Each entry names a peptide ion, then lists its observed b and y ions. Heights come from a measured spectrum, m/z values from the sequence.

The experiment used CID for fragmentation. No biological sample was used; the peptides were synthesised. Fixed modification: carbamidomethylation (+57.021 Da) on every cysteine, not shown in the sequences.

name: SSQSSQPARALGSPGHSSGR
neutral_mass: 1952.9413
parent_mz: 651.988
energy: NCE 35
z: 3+
msms:
  232.140: 1  # y2
  272.135: 5  # y5^2+
  300.646: 3  # y6^2+
  303.130: 4  # b3
  319.172: 2  # y3
  349.172: 19  # y7^2+
  390.162: 4  # b4
  392.688: 9  # y8^2+
  406.204: 13  # y4
  421.199: 6  # y9^2+
  465.225: 3  # b9^2+
  477.194: 6  # b5
  500.744: 9  # b10^2+
  513.260: 2  # y11^2+
  543.263: 21  # y5
  557.286: 17  # b11^2+
  585.797: 7  # b12^2+
  591.310: 8  # y12^2+
  600.285: 16  # y6
  605.253: 15  # b6
  626.829: 4  # y13^2+
  629.313: 18  # b13^2+
  675.355: 100  # y14^2+
  677.839: 1  # b14^2+
  697.338: 42  # y7
  702.305: 3  # b7
  706.350: 2  # b15^2+
  739.385: 29  # y15^2+
  773.342: 8  # b8
  774.879: 11  # b16^2+
  782.901: 53  # y16^2+
  784.370: 24  # y8
  818.395: 19  # b17^2+
  826.417: 95  # y17^2+
  841.391: 48  # y9
  861.911: 1  # b18^2+
  890.446: 28  # y18^2+
  933.962: 3  # y19^2+
  954.475: 5  # y10
  1000.481: 5  # b10
  1025.512: 5  # y11
  1113.565: 8  # b11
  1170.586: 3  # b12
  1257.618: 9  # b13

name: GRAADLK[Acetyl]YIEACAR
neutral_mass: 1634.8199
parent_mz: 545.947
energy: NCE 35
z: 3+
msms:
  175.119: 3  # y1
  246.156: 5  # y2
  303.637: 7  # y5^2+
  356.204: 1  # b4
  360.179: 26  # y6^2+
  377.714: 44  # b7^2+
  406.187: 23  # y3
  441.711: 31  # y7^2+
  459.246: 64  # b8^2+
  471.231: 3  # b5
  477.224: 43  # y4
  515.788: 100  # b9^2+
  526.763: 11  # y8^2+
  580.309: 53  # b10^2+
  583.305: 3  # y9^2+
  584.315: 3  # b6
  606.266: 79  # y5
  615.828: 31  # b11^2+
  640.819: 3  # y10^2+
  676.337: 1  # y11^2+
  695.843: 11  # b12^2+
  719.350: 38  # y6
  731.361: 18  # b13^2+
  754.421: 24  # b7
  882.414: 39  # y7
  917.484: 22  # b8
  1030.568: 3  # b9

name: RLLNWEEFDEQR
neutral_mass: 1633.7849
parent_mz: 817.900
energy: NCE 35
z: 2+
msms:
  303.178: 35  # y2
  383.277: 2  # b3
  432.220: 50  # y3
  497.319: 6  # b4
  547.247: 3  # y4
  666.815: 2  # b10^2+
  683.399: 10  # b5
  694.315: 21  # y5
  812.441: 4  # b6
  823.358: 10  # y6
  941.484: 28  # b7
  952.401: 4  # y7
  1088.552: 10  # b8
  1138.480: 6  # y8
  1203.579: 100  # b9
  1252.523: 4  # y9
  1332.622: 42  # b10
  1365.607: 6  # y10
  1460.680: 10  # b11
  1478.691: 9  # y11

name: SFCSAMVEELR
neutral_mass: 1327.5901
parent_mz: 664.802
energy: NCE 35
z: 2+
msms:
  235.108: 6  # b2
  288.203: 9  # y2
  395.138: 11  # b3
  417.246: 18  # y3
  482.170: 5  # b4
  546.288: 52  # y4
  547.752: 100  # y9^2+
  553.208: 16  # b5
  621.286: 3  # y10^2+
  645.357: 43  # y5
  684.248: 11  # b6
  776.397: 61  # y6
  783.316: 23  # b7
  847.434: 27  # y7
  912.359: 12  # b8
  934.466: 50  # y8
  1041.402: 8  # b9
  1094.497: 31  # y9
  1154.486: 10  # b10

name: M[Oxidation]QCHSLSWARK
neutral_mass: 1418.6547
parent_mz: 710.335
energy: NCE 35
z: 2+
msms:
  276.101: 8  # b2
  303.214: 11  # y2
  374.251: 17  # y3
  436.132: 19  # b3
  560.330: 31  # y4
  573.191: 58  # b4
  637.282: 100  # b10^2+
  647.362: 83  # y5
  660.223: 28  # b5
  760.446: 28  # y6
  773.307: 25  # b6
  847.478: 64  # y7
  860.339: 14  # b7
  984.537: 44  # y8
  1046.418: 6  # b8
  1117.455: 6  # b9
  1144.568: 39  # y9
  1273.557: 6  # b10

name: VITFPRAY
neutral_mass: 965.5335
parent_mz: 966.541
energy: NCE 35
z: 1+
msms:
  314.207: 4  # b3
  409.219: 2  # y3
  461.276: 4  # b4
  506.272: 44  # y4
  558.329: 2  # b5
  653.341: 29  # y5
  714.430: 100  # b6
  754.388: 17  # y6
  785.467: 52  # b7
  867.472: 4  # y7

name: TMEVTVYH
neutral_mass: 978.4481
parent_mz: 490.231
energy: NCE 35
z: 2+
msms:
  156.077: 15  # y1
  233.095: 29  # b2
  319.140: 7  # y2
  362.138: 18  # b3
  374.187: 3  # y6^2+
  418.208: 8  # y3
  439.707: 6  # y7^2+
  461.206: 20  # b4
  519.256: 30  # y4
  562.254: 5  # b5
  618.325: 31  # y5
  661.323: 1  # b6
  747.367: 100  # y6
  824.386: 13  # b7

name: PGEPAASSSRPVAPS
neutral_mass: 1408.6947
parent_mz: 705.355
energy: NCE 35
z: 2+
msms:
  203.103: 6  # y2
  274.140: 5  # y3
  284.124: 38  # b3
  381.177: 6  # b4
  444.233: 1  # y9^2+
  452.214: 7  # b5
  470.261: 12  # y5
  515.270: 1  # y11^2+
  519.254: 3  # b11^2+
  523.251: 22  # b6
  563.796: 50  # y12^2+
  568.788: 12  # b12^2+
  604.307: 70  # b13^2+
  610.283: 13  # b7
  626.362: 17  # y6
  628.318: 5  # y13^2+
  652.833: 21  # b14^2+
  656.828: 22  # y14^2+
  713.394: 15  # y7
  784.347: 2  # b9
  800.426: 33  # y8
  887.458: 62  # y9
  940.448: 27  # b10
  958.495: 33  # y10
  1029.532: 9  # y11
  1126.585: 100  # y12
  1136.569: 15  # b12
  1207.607: 49  # b13
  1255.628: 2  # y13
  1312.649: 4  # y14

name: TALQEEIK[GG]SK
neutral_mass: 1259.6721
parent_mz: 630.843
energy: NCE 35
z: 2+
msms:
  234.145: 11  # y2
  286.176: 9  # b3
  414.235: 7  # b4
  476.283: 39  # y3
  488.259: 11  # y7^2+
  543.277: 9  # b5
  544.801: 100  # y8^2+
  580.320: 7  # y9^2+
  589.367: 28  # y4
  672.320: 9  # b6
  718.409: 32  # y5
  785.404: 12  # b7
  847.452: 68  # y6
  975.511: 34  # y7
  1027.542: 18  # b8
  1088.595: 10  # y8
  1114.574: 6  # b9

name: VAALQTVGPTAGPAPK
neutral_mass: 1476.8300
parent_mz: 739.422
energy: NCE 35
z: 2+
msms:
  242.150: 3  # b3
  244.166: 5  # y2
  355.234: 6  # b4
  369.711: 1  # y8^2+
  412.255: 5  # y4
  469.277: 19  # y5
  483.293: 12  # b5
  498.280: 1  # y11^2+
  540.314: 7  # y6
  562.309: 2  # y12^2+
  584.340: 11  # b6
  618.851: 8  # y13^2+
  641.362: 3  # y7
  654.370: 3  # y14^2+
  683.409: 39  # b7
  689.888: 5  # y15^2+
  795.436: 100  # y9
  894.504: 22  # y10
  938.531: 3  # b10
  995.552: 23  # y11
  1009.568: 11  # b11
  1066.589: 3  # b12
  1123.611: 13  # y12
  1163.642: 2  # b13
  1234.679: 32  # b14
  1236.695: 6  # y13

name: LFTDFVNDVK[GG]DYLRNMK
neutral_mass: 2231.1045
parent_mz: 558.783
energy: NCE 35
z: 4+
msms:
  261.160: 6  # b2
  362.207: 1  # b3
  412.726: 6  # y6^2+
  427.564: 2  # y9^3+
  465.906: 3  # y10^3+
  470.239: 2  # y7^2+
  503.921: 8  # y11^3+
  536.944: 2  # y12^3+
  585.966: 3  # y13^3+
  591.308: 11  # y8^2+
  624.303: 6  # b5
  640.843: 5  # y9^2+
  652.327: 6  # b15^3+
  657.991: 100  # y15^3+
  696.007: 3  # b16^3+
  698.356: 4  # y10^2+
  704.841: 4  # b11^2+
  707.014: 17  # y16^3+
  723.371: 1  # b6
  755.378: 11  # y11^2+
  804.912: 5  # y12^2+
  878.446: 13  # y13^2+
  935.959: 4  # y14^2+

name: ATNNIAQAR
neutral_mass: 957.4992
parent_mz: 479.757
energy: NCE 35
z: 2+
msms:
  173.092: 4  # b2
  175.119: 14  # y1
  246.156: 16  # y2
  287.135: 1  # b3
  374.215: 16  # y3
  393.714: 25  # y7^2+
  401.178: 8  # b4
  444.238: 7  # y8^2+
  445.252: 100  # y4
  514.262: 30  # b5
  558.336: 13  # y5
  585.299: 4  # b6
  672.379: 10  # y6
  713.358: 4  # b7
  784.395: 11  # b8
  786.422: 14  # y7